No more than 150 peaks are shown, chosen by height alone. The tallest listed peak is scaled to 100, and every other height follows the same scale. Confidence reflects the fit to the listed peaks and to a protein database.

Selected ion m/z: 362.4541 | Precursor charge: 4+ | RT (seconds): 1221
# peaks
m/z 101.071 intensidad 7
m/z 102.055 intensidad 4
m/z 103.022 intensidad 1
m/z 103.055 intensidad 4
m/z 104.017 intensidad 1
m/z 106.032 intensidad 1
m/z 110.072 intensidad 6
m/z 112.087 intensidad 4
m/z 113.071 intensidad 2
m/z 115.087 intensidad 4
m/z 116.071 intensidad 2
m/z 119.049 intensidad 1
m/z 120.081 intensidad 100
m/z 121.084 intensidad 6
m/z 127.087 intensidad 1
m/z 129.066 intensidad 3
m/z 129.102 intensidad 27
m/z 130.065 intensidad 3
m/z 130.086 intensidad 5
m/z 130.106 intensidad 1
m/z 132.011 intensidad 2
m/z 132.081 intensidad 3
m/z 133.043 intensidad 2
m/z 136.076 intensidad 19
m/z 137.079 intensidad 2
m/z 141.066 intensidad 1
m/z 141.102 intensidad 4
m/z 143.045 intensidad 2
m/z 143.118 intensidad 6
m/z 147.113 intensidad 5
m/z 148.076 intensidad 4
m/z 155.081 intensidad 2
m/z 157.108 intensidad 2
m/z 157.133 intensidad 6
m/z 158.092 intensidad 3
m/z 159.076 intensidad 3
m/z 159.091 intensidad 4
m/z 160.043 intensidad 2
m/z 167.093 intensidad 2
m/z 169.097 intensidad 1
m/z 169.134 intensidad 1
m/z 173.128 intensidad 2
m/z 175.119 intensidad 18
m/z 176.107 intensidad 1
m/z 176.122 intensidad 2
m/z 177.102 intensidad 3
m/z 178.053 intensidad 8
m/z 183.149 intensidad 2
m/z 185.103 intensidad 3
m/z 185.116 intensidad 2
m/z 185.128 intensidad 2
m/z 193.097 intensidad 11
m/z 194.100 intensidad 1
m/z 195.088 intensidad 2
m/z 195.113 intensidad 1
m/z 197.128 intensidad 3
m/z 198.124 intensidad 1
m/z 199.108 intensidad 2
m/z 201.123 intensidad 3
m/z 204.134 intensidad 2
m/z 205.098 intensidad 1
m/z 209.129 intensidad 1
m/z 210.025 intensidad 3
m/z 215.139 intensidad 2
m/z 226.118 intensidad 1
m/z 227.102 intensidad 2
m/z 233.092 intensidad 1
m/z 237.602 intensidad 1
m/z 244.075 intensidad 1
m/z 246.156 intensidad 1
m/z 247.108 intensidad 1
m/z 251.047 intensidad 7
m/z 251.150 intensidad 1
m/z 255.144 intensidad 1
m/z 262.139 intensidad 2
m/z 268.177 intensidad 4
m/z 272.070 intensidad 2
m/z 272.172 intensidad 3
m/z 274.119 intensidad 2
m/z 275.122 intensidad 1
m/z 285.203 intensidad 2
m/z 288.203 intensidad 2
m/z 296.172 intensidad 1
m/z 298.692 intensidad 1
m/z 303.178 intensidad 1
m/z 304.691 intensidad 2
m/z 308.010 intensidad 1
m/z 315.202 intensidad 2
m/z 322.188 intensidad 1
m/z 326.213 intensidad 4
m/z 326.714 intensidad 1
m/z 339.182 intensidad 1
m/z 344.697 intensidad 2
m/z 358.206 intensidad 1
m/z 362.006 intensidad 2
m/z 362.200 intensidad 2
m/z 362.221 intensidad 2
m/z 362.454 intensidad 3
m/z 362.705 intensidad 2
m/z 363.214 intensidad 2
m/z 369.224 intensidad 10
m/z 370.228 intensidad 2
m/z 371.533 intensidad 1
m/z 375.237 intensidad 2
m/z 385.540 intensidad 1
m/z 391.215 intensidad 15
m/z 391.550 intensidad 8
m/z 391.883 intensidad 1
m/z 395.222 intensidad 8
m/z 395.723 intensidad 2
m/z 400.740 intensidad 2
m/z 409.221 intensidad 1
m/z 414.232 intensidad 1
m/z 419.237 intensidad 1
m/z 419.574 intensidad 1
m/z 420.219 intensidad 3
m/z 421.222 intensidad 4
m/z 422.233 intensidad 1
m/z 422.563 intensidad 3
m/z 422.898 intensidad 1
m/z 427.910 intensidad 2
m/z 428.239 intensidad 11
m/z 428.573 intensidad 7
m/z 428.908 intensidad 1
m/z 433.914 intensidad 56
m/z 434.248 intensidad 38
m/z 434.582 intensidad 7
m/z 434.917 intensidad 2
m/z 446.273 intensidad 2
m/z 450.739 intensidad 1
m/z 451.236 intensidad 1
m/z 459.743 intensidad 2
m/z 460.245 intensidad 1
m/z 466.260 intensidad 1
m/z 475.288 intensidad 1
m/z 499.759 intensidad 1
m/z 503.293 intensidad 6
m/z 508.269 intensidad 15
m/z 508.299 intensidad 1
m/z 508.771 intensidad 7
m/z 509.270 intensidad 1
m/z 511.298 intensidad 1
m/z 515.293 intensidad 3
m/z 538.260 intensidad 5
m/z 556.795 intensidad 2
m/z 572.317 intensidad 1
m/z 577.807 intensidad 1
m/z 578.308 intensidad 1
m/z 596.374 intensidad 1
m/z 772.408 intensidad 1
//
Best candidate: FKRPETYRPPR
Reliability: firm, 99%
Competing matches: -
Explained intensity: 56% | Measured neutral mass: 1445.787 Da | Stretches of unproven order: Y7-R8
Fragment matches: 102.055 E immonium; 112.087 R-NH3 immonium; 120.081 F immonium; 121.084 F immonium iso1; 136.076 Y immonium; 137.079 Y immonium iso1; 157.108 y1-H2O; 158.092 y1-NH3; 175.119 y1; 176.122 y1 iso1; 185.116 y3++; 195.113 int(PP); 199.108 int(PE-CO); 227.102 int(PE); 255.144 y2-NH3; 272.172 y2; 285.203 int(KR); 339.182 y8+++; 344.697 y5++; 362.454 parent++++; 362.705 parent++++ iso1; 369.224 y3; 370.228 y3 iso1; 391.215 y9+++; 391.550 y9+++ iso1; 391.883 y9+++ iso2; 395.222 y6++; 395.723 y6++ iso1; 421.222 int(TYR); 433.914 y10+++; 434.248 y10+++ iso1; 434.582 y10+++ iso2; 434.917 y10+++ iso3; 450.739 y7-H2O++; 451.236 y7-H2O++ iso1; 459.743 y7++; 460.245 y7++ iso1; 499.759 y8-NH3++; 508.269 y8++; 508.299 y4-NH3; 508.771 y8++ iso1; 509.270 y8++ iso2; 511.298 int(KRPE); 577.807 y9-NH3++; 578.308 y9-NH3++ iso1; 772.408 y6-NH3

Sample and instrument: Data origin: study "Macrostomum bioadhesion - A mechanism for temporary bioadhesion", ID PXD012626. The sample was taken from Macrostomum lignano. Experimental condition: strain: DV1; material: adhesive footprints. Enzymatic digestion was performed using trypsin. The instrument in this experiment was Q Exactive; ions were fragmented by HCD.